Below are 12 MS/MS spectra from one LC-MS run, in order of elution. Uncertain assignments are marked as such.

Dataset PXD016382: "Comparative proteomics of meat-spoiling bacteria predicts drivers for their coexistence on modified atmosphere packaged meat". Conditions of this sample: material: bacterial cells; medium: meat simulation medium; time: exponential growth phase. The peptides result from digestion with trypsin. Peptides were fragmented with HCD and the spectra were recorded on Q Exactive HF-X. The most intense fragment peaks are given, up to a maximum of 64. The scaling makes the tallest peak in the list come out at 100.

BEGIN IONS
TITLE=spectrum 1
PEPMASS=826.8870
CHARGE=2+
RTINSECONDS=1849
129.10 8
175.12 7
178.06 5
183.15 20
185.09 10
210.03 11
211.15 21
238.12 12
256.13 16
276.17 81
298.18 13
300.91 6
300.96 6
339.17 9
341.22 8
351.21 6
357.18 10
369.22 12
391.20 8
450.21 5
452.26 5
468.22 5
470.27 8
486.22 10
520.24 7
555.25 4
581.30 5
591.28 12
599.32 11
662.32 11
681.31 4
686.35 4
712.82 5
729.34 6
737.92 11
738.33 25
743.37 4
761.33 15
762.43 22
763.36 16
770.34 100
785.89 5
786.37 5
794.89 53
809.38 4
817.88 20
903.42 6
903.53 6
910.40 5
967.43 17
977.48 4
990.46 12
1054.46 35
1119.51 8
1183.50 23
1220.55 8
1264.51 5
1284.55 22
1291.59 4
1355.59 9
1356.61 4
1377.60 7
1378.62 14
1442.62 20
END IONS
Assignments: 175.12 (y1 +R), 276.17 (y2 +T), 391.20 (y3 +D), 520.24 (y4 +E), 591.28 (y5 +A), 662.32 (y6 +A), 1054.46 (y10), 1183.50 (y11 +E), 1284.55 (y12 +T), 1355.59 (y13 +A), 1442.62 (y14 +S), 770.34 (y15^2+ +P), 211.15 (b2 +IP), 298.18 (b3 +S), 369.22 (b4 +A), 470.27 (b5 +T), 599.32 (b6 +E), 1377.60 (b14), 712.82 (y14-H2O^2+), 761.33 (y15-H2O^2+), 351.21 (b4-H2O), 452.26 (b5-H2O), 581.30 (b6-H2O), 183.15 (a2), 341.22 (a4), 817.88 (precursor-H2O^2+), 185.09 (int PS), 238.12 (int PSA-H2O), 256.13 (int PSA), 357.18 (int PSAT), 486.22 (int PSATE)
Peptide: IPSATEAGM[Dioxidation]TAAEDTR
Match probability: 85%

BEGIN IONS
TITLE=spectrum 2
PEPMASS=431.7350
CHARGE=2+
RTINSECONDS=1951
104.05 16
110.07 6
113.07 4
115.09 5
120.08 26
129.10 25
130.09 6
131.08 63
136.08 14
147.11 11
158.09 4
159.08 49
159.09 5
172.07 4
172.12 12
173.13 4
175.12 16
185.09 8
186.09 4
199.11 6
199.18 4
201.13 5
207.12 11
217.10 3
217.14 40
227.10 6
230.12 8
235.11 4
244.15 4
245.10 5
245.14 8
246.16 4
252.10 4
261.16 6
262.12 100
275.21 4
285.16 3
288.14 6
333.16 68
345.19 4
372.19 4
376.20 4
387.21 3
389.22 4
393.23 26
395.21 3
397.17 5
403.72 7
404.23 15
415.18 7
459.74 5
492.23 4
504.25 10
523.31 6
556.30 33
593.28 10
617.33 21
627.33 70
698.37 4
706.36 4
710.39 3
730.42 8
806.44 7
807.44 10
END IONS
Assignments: 147.11 (y1 +K), 261.16 (y2 +N), 389.22 (y3 +Q), 504.25 (y4 +D), 617.33 (y5 +I), 730.42 (y6 +L), 245.14 (b2 +ML), 129.10 (y1-H2O), 130.09 (y1-NH3), 372.19 (y3-NH3), 217.14 (a2), 104.05 (Imm-M)
Peptide: MLIDQNK selected as M+1
Match probability: 95%

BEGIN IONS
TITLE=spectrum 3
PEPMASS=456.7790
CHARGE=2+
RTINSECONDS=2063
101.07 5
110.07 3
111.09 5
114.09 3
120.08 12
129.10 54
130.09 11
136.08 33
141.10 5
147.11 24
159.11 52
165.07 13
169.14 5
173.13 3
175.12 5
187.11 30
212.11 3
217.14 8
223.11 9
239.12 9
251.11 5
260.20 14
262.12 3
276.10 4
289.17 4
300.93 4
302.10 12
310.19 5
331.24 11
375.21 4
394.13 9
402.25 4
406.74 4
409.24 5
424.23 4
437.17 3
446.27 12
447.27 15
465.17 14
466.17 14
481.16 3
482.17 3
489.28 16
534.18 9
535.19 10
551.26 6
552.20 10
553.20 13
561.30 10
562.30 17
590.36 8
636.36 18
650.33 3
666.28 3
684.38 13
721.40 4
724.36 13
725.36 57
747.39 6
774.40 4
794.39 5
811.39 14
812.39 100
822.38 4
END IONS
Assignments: 147.11 (y1 +K), 684.38 (y5), 406.74 (y6^2+ +K), 489.28 (b4), 129.10 (y1-H2O), 130.09 (y1-NH3), 447.27 (precursor-H2O^2+), 120.08 (Imm-F), 136.08 (Imm-Y)
Peptide: VKNFLYK selected as M+1
Match probability: 50%

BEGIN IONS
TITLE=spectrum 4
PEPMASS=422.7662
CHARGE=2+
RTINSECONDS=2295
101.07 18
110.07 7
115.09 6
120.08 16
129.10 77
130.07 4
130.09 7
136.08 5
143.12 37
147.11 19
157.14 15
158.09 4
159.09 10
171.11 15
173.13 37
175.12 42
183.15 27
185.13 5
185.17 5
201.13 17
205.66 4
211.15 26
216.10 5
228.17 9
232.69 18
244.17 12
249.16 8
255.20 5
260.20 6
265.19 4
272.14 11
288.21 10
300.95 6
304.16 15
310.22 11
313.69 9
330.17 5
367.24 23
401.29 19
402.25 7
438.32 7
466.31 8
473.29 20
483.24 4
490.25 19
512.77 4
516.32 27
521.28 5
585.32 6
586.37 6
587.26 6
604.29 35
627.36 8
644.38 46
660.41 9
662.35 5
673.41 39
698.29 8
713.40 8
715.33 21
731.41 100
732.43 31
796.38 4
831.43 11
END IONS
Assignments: 175.12 (y1 +R), 402.25 (y3 +IN), 473.29 (y4 +A), 586.37 (y5 +L), 673.41 (y6 +S), 171.11 (b2 +AV), 158.09 (y1-NH3), 272.14 (y2-NH3), 143.12 (a2)
Peptide: AVSLAINR selected as M+1
Match probability: 90%

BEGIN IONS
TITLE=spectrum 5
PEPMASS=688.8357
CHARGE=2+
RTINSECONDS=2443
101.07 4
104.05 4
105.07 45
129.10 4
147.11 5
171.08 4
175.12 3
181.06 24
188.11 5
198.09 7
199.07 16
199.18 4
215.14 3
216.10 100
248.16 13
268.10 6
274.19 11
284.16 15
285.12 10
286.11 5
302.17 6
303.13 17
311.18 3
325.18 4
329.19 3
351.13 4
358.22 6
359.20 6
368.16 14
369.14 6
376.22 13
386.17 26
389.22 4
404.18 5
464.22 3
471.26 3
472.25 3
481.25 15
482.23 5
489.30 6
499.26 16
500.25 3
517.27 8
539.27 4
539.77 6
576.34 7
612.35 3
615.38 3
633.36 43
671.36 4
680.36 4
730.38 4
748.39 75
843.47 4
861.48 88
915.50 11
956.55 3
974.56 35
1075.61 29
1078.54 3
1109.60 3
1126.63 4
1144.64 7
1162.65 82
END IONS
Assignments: 175.12 (y1 +R), 274.19 (y2 +V), 389.22 (y3 +D), 615.38 (y5 +II), 915.50 (y8 +N[Deamidated]GQ), 101.07 (Imm-Q), 104.05 (Imm-M)
Peptide: MSNEN[Deamidated]GQIIDVR
Match probability: 30%

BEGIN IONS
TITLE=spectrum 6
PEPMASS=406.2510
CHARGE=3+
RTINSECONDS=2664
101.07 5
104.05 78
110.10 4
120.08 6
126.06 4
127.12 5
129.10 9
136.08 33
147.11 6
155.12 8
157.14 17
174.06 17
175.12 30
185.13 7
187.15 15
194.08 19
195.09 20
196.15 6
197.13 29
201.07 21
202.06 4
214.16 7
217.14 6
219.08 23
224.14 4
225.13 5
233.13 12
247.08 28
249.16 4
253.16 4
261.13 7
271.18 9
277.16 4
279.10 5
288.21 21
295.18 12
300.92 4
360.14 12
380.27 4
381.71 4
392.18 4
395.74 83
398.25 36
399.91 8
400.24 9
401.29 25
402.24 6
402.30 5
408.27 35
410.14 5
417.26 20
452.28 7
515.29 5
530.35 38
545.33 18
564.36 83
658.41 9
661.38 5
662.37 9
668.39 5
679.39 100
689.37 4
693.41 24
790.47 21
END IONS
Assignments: 147.11 (y1 +K), 417.26 (y3 +NR), 530.35 (y4 +I), 693.41 (y5 +Y), 790.47 (y6 +P), 395.74 (y6^2+), 452.28 (y7^2+ +L), 129.10 (y1-H2O), 224.14 (b2-H2O), 225.13 (b2-NH3), 295.18 (b3-H2O), 408.27 (b4-H2O), 668.39 (b6-H2O), 101.07 (a1), 214.16 (a2), 399.91 (precursor-H2O^3+), 400.24 (precursor-NH3^3+), 136.08 (Imm-Y)
Peptide: QLALPYINRK selected as M+1
Match probability: 99%

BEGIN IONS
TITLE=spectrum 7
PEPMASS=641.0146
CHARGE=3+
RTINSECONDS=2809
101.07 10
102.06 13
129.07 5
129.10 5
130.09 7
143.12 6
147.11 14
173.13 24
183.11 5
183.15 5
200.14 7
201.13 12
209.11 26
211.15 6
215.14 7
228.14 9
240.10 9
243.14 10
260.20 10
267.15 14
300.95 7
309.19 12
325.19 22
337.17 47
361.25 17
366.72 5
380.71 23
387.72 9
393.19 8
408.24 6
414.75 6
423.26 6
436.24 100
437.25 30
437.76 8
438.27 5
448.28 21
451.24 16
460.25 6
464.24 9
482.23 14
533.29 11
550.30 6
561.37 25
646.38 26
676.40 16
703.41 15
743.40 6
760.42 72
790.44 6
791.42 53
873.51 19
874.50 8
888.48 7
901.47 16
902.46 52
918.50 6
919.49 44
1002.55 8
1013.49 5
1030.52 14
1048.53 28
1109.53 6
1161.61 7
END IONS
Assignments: 147.11 (y1 +K), 260.20 (y2 +L), 361.25 (y3 +T), 448.28 (y4 +S), 561.37 (y5 +L), 676.40 (y6 +D), 791.42 (y7 +N[Deamidated]), 919.49 (y8 +Q), 460.25 (y8^2+), 1048.53 (y9 +E), 1161.61 (y10 +L), 743.40 (y13^2+ +PLN), 209.11 (b2 +AH), 337.17 (b3 +Q), 436.24 (b4 +V), 533.29 (b5 +P), 267.15 (b5^2+), 646.38 (b6 +L), 760.42 (b7 +N), 380.71 (b7^2+), 873.51 (b8 +L), 1002.55 (b9 +E), 129.10 (y1-H2O), 130.09 (y1-NH3), 901.47 (y8-H2O), 902.46 (y8-NH3), 451.24 (y8-H2O^2+), 1030.52 (y9-H2O), 408.24 (a4), 173.13 (int LS-CO), 183.11 (int LS-H2O), 183.15 (int PL-CO), 200.14 (int QV-CO), 201.13 (int LS), 211.15 (int PL), 215.14 (int TL), 228.14 (int QV), 243.14 (int LE), 325.19 (int QVP), 438.27 (int QVPL), 101.07 (Imm-Q), 102.06 (Imm-E)
Peptide: AHQVPLNLEQN[Deamidated]DLSTLK
Match probability: 98%

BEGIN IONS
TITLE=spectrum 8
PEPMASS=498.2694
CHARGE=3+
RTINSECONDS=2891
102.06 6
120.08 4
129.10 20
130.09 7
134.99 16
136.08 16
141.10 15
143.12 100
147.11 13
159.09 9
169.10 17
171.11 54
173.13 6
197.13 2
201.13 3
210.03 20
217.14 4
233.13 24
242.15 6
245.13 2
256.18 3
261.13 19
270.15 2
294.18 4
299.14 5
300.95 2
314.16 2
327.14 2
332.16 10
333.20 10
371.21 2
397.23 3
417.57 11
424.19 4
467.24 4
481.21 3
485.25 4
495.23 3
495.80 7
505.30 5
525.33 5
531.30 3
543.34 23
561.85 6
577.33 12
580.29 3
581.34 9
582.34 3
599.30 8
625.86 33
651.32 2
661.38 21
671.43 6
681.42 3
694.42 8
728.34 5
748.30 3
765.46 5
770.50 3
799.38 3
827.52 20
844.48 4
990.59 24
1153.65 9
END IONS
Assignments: 147.11 (y1 +K), 294.18 (y2 +F), 581.34 (y5 +SSL), 694.42 (y6 +I), 765.46 (y7 +A), 256.18 (b2 +RV), 371.21 (b3 +N[Deamidated]), 485.25 (b4 +N), 599.30 (b5 +N), 728.34 (b6 +E), 799.38 (b7 +A), 129.10 (y1-H2O), 130.09 (y1-NH3), 467.24 (b4-H2O), 102.06 (Imm-E), 120.08 (Imm-F)
Peptide: RVN[Deamidated]NNEAISSLFK
Match probability: 70%
Other candidates: RVNN[Deamidated]NEAISSLFK 15%
The site of the modification is ambiguous.

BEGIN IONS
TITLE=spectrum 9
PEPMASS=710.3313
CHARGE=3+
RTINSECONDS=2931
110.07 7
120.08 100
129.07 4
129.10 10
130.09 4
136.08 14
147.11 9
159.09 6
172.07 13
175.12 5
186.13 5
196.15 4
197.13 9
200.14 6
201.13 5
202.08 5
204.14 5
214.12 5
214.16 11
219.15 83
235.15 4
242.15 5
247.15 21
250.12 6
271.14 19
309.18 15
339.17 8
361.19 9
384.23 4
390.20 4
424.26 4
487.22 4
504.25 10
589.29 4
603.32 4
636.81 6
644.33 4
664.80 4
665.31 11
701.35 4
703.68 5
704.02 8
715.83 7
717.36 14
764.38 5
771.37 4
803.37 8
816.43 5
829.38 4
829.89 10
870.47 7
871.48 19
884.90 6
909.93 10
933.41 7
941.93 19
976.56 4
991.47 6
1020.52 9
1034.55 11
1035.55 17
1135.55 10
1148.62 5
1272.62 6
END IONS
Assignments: 147.11 (y1 +K), 390.20 (y3 +NE), 504.25 (y4 +N), 603.32 (y5 +V), 717.36 (y6 +N), 816.43 (y7 +V), 1020.52 (y9 +GF), 1135.55 (y10 +N[Deamidated]), 1272.62 (y11 +H), 636.81 (y11^2+), 803.37 (y13^2+ +WM[Oxidation]), 884.90 (y14^2+ +Y), 941.93 (y15^2+ +N), 247.15 (b2 +FV), 361.19 (b3 +N), 129.10 (y1-H2O), 130.09 (y1-NH3), 487.22 (y4-NH3), 771.37 (y13-CH4SO^2+), 909.93 (y15-CH4SO^2+), 933.41 (y15-NH3^2+), 219.15 (a2), 186.13 (int VN-CO), 214.12 (int VN), 110.07 (Imm-H), 120.08 (Imm-F), 136.08 (Imm-Y), 159.09 (Imm-W)
Peptide: FVNYWM[Oxidation]HN[Deamidated]GFVNVNNEK
Match probability: 70%
Other candidates: FVNYW[Oxidation]MHN[Deamidated]GFVNVNNEK 25%
The site of the modification is ambiguous.

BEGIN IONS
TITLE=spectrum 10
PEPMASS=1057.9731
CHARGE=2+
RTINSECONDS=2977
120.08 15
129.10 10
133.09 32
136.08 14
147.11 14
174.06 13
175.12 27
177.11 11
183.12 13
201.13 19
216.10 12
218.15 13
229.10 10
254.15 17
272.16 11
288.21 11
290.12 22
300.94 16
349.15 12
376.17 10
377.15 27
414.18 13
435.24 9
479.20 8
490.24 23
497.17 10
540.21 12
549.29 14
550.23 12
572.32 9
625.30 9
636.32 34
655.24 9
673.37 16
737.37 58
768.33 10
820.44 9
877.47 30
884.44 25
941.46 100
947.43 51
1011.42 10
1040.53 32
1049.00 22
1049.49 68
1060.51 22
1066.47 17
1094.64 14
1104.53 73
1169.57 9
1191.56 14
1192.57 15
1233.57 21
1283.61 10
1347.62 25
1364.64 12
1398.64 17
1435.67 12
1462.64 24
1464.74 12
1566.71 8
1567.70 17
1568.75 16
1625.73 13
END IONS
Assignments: 175.12 (y1 +R), 288.21 (y2 +I), 435.24 (y3 +M[Oxidation]), 549.29 (y4 +N), 636.32 (y5 +S), 737.37 (y6 +T), 884.44 (y7 +F), 941.46 (y8 +G), 1104.53 (y9 +Y), 1233.57 (y10 +E), 1347.62 (y11 +N), 1462.64 (y12 +D), 201.13 (b2 +IS), 272.16 (b3 +A), 768.33 (b6 +W[Dioxidation]YD), 1011.42 (b8 +NE), 572.32 (y5-CH4SO), 673.37 (y6-CH4SO), 820.44 (y7-CH4SO), 877.47 (y8-CH4SO), 1040.53 (y9-CH4SO), 1169.57 (y10-CH4SO), 1283.61 (y11-CH4SO), 1398.64 (y12-CH4SO), 183.12 (b2-H2O), 254.15 (b3-H2O), 290.12 (int AW[Dioxidation]), 377.15 (int SAW[Dioxidation]), 497.17 (int W[Dioxidation]YD), 540.21 (int SAW[Dioxidation]Y), 120.08 (Imm-F), 136.08 (Imm-Y)
Peptide: ISAW[Dioxidation]YDNEYGFTSNM[Oxidation]IR
Match probability: 90%

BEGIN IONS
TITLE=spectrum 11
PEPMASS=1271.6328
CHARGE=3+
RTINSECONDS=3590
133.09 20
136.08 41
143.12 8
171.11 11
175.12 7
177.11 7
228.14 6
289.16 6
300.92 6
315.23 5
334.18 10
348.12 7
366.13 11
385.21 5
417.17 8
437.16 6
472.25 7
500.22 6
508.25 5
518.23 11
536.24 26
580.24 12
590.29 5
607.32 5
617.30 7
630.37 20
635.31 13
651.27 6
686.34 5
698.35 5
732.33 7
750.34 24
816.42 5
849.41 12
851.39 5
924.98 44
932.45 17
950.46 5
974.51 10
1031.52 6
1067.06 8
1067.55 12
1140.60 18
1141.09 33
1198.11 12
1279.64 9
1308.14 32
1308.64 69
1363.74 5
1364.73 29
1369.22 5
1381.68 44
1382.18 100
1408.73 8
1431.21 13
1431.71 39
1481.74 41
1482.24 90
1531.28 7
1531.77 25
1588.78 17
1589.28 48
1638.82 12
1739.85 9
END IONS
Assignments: 175.12 (y1 +R), 630.37 (y5), 816.42 (y7 +AD), 1481.74 (y12), 924.98 (y15^2+ +PNR), 974.51 (y16^2+ +V), 1067.55 (y18^2+ +GQ[Deamidated]), 1141.09 (y19^2+ +F), 1308.64 (y22^2+ +GYD), 1382.18 (y23^2+ +F), 1431.71 (y24^2+ +V), 1482.24 (y25^2+ +T), 1531.77 (y26^2+ +V), 1589.28 (y27^2+ +D), 1638.82 (y28^2+ +V), 1739.85 (y30^2+ +SD), 171.11 (b2 +VA), 334.18 (b3 +Y), 536.24 (b5 +SD), 635.31 (b6 +V), 750.34 (b7 +D), 849.41 (b8 +V), 950.46 (b9 +T), 518.23 (b5-H2O), 617.30 (b6-H2O), 732.33 (b7-H2O), 932.45 (b9-H2O), 1031.52 (b10-H2O), 143.12 (a2), 508.25 (a5), 607.32 (a6), 228.14 (int QV), 348.12 (int YSD-H2O), 366.13 (int YSD), 417.17 (int SDVD), 136.08 (Imm-Y)
Peptide: VAYSDVDVTVFGYDFGQ[Deamidated]VPNRPLYYEADEQVVR selected as M+1
Match probability: 85%

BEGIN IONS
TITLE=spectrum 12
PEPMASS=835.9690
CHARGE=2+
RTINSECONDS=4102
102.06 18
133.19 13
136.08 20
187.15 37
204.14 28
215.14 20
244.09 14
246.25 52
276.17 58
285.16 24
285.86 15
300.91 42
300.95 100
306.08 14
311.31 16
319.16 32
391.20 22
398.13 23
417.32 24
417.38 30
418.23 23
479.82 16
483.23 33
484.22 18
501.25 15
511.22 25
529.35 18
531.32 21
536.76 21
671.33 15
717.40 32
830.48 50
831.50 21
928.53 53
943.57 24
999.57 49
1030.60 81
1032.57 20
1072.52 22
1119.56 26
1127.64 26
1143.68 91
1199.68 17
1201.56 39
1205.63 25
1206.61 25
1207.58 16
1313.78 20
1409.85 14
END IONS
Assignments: 276.17 (y2 +TR), 391.20 (y3 +D), 717.40 (y6 +NVI), 830.48 (y7 +L), 943.57 (y8 +I), 1030.60 (y9 +S), 1143.68 (y10 +L), 1313.78 (y12 +GI), 244.09 (b3 +AGD), 1409.85 (y13-H2O), 398.13 (b5-NH3), 511.22 (b6-NH3), 285.16 (int NGI)
Peptide: AGDNGILSILNVIDTR
Match probability: 99%